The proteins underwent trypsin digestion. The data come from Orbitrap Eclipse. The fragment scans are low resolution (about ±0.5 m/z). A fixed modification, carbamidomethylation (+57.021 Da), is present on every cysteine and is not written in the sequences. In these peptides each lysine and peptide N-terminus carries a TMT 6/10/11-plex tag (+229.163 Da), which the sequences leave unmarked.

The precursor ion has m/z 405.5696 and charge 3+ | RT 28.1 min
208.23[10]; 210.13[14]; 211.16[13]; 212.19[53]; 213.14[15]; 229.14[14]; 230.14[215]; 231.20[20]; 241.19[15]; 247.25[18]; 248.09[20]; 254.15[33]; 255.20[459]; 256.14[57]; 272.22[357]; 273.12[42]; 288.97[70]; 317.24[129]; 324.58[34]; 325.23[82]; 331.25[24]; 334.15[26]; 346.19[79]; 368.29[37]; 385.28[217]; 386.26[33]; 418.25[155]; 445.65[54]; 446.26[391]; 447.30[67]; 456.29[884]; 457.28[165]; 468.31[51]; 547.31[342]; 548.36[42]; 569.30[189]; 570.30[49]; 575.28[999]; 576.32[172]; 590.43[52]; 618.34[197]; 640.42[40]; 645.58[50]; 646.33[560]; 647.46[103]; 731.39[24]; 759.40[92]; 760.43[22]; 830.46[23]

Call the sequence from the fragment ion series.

The precursor ion at m/z 405.5696 carries charge 3+, so its neutral mass is 1213.687 Da.

y ladder, read from the C-terminal end, beginning with water plus a proton (19.018):
y2 272.22: +253.20 = a gap (could be P + R, in either order)
y3 385.28: +113.06 = L/I
y4 456.29: +71.01 = A
y5 569.30: +113.01 = L/I
y6 640.42: +71.12 = A
Remainder from the last y ion to MH+: 574.27 = an unresolved gap

b series, N-terminal end first, starting from the mass of a proton (1.007):
b1 317.24: +316.23 = S with the terminal +229.16
b2 446.26: +129.02 = E
b3 575.28: +129.02 = E
b4 646.33: +71.05 = A
b5 759.40: +113.07 = L/I
b6 830.46: +71.06 = A
Delta (MH+ - H2O - last b): 366.22 = an unresolved gap

The steps fix SEEALAL<253.20>, where a mass stands for residues that they leave open. L = Leu or Ile.

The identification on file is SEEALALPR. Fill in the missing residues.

The gap of 253.20 is PR, calculated 253.154.
The peptide's calculated mass is 1213.687 Da.

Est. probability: 99%
Marked peaks: 254.15 (y2-H2O), 255.20 (y2-NH3), 272.22 (y2), 317.24 (b1), 368.29 (y3-NH3), 385.28 (y3), 386.26 (y3 isotope), 418.25 (a2), 446.26 (b2), 447.30 (b2 isotope), 456.29 (y4), 457.28 (y4 isotope), 547.31 (a3), 569.30 (y5), 570.30 (y5 isotope), 575.28 (b3), 576.32 (b3 isotope), 618.34 (a4), 640.42 (y6), 646.33 (b4), 647.46 (b4 isotope), 759.40 (b5), 760.43 (b5 isotope), 830.46 (b6)